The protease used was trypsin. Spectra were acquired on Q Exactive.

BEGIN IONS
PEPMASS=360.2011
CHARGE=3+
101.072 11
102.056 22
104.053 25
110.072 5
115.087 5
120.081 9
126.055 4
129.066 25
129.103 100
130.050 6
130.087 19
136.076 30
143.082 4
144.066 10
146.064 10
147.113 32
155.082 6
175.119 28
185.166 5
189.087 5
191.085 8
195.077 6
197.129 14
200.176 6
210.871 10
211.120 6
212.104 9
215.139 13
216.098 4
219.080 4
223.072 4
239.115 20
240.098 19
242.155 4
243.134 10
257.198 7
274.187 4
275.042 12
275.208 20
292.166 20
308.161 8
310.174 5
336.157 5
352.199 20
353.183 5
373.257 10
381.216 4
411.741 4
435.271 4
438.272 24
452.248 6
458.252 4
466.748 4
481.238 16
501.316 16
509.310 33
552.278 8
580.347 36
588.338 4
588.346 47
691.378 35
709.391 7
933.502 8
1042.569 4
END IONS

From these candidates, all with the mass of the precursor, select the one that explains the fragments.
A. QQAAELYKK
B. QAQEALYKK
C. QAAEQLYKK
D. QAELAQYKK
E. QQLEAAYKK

E, which is QQLEAAYKK. Matched fragment ions of the b and y series: 5 for A, 4 for B, 4 for C, 4 for D and 8 for E.

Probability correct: 99%
Peak identities: 147.113 = y1 | 275.208 = y2 | 438.272 = y3 | 509.310 = y4 | 580.347 = y5 | 709.391 = y6 | 411.741 = y7++ | 466.748 = b8++ | 129.103 = y1-H2O | 130.087 = y1-NH3 | 257.198 = y2-H2O | 691.378 = y6-H2O | 933.502 = y8-NH3 | 239.115 = b2-H2O | 240.098 = b2-NH3 | 352.199 = b3-H2O | 353.183 = b3-NH3 | 481.238 = b4-H2O | 552.278 = b5-H2O | 101.072 = a1 | 115.087 = AA-CO internal | 143.082 = AA internal | 215.139 = LE-CO internal | 243.134 = LE internal | 292.166 = YK internal | 102.056 = Imm-E | 136.076 = Imm-Y